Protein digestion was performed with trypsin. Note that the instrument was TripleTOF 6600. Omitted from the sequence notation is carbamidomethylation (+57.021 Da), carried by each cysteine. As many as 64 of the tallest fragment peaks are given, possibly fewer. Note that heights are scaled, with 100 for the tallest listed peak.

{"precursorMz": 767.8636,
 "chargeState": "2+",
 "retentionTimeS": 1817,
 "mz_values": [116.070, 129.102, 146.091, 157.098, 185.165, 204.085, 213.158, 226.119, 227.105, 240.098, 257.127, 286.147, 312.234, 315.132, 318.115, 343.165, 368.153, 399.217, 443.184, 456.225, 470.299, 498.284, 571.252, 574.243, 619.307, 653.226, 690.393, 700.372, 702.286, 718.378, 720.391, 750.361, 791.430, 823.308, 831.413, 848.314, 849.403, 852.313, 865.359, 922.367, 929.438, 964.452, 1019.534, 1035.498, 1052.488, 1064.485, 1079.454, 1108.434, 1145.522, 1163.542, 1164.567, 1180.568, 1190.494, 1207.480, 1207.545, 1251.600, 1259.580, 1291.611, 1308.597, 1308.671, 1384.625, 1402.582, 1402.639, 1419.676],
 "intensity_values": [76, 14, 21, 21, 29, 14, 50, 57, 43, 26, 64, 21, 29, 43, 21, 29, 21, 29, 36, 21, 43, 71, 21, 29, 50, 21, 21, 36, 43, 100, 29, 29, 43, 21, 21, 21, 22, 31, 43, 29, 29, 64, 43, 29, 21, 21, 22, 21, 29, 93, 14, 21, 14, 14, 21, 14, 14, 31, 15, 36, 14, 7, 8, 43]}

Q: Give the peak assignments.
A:
| m/z | ion |
|---|---|
| 116.07 | y1 |
| 185.17 | a2 |
| 213.16 | b2 |
| 226.12 | y2-H2O |
| 227.11 | y2-NH3 |
| 312.23 | b3 |
| 315.13 | internal-DAQ |
| 318.12 | internal-MDA |
| 470.30 | a5 |
| 498.28 | b5 |
| 700.37 | b7-H2O |
| 718.38 | b7 |
| 831.41 | b8-H2O |
| 849.40 | b8 |
| 964.45 | b9 |
| 1035.50 | b10 |
| 1145.52 | b11-H2O |
| 1163.54 | b11 |
| 1291.61 | b12 |
| 1402.64 | b13-NH3 |
| 1419.68 | b13 |

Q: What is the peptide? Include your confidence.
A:
* VLVDAGYMDAQQQP	99%

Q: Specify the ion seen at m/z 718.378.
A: m/z 718.378 is b7: the first 7 residues (VLVDAGY), charge 1+.

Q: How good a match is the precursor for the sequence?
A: The mass error is -0.5 ppm, as the calculated m/z is 767.8639.

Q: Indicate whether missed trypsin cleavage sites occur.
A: None were missed.